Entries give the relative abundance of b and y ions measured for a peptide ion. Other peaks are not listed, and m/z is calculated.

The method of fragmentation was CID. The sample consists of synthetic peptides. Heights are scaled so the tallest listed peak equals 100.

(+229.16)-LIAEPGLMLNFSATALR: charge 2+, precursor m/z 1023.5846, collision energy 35
343.254 17 b1
456.338 22 b2
460.288 1 y4
527.375 24 b3
618.357 2 y6
656.418 58 b4
753.471 2 b5
765.425 4 y7
810.492 4 b6
879.468 7 y8
923.576 11 b7
992.552 9 y9
1054.617 7 b8
1123.593 8 y10
1167.701 4 b9
1236.677 2 y11
1281.744 3 b10
1293.698 5 y12
1390.751 100 y13
1428.812 1 b11
1515.844 2 b12
1519.794 13 y14
1586.881 1 b13
1590.831 22 y15
1687.929 1 b14
1703.915 13 y16
1872.050 2 b16

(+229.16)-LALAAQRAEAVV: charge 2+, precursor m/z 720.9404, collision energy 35
343.254 15 b1
386.719 2 y7++
414.291 17 b2
457.756 1 y9++
477.308 10 b7++
512.827 3 b8++
527.375 16 b3
577.348 50 b9++
598.413 21 b4
612.867 48 b10++
644.373 3 y6
662.401 100 b11++
669.450 9 b5
772.431 3 y7
797.508 9 b6
843.468 12 y8
914.505 22 y9
953.609 2 b7
1024.646 1 b8
1027.589 18 y10
1098.627 28 y11
1153.689 2 b9
1224.726 4 b10

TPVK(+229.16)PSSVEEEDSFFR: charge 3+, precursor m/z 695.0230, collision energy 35
298.176 6 b3
322.187 4 y2
328.221 40 b4++
336.161 2 y5++
376.747 23 b5++
420.263 8 b6++
463.779 12 b7++
465.204 7 y7++
469.256 7 y3
513.313 45 b8++
529.725 8 y8++
556.288 55 y4
577.835 24 b9++
579.259 12 y9++
622.775 5 y10++
642.356 27 b10++
655.434 91 b4
666.291 14 y11++
671.315 44 y5
706.877 8 b11++
714.818 100 y12++
752.487 4 b5
764.391 35 b12++
800.357 22 y6
807.907 9 b13++
839.519 5 b6
881.441 15 b14++
893.446 75 y13++
926.551 4 b7
929.400 34 y7
942.981 29 y14++
954.975 18 b15++
991.507 7 y15++
1058.443 46 y8
1157.511 8 y9
1244.543 12 y10
1331.575 5 y11
1412.747 2 b11
1428.628 37 y12

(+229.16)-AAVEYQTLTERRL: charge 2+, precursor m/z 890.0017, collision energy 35
288.203 2 y2
301.207 12 b1
372.244 9 b2
444.304 33 y3
471.313 9 b3
573.347 3 y4
590.328 5 y9++
600.355 17 b4
654.849 3 y10++
674.394 5 y5
704.383 3 y11++
739.902 5 y12++
746.404 8 b11++
763.419 9 b5
787.478 5 y6
824.454 100 b12++
992.525 5 b7
1105.609 5 b8
1179.648 11 y9
1206.657 3 b9
1308.691 2 y10
1335.699 9 b10
1478.796 2 y12
1491.800 6 b11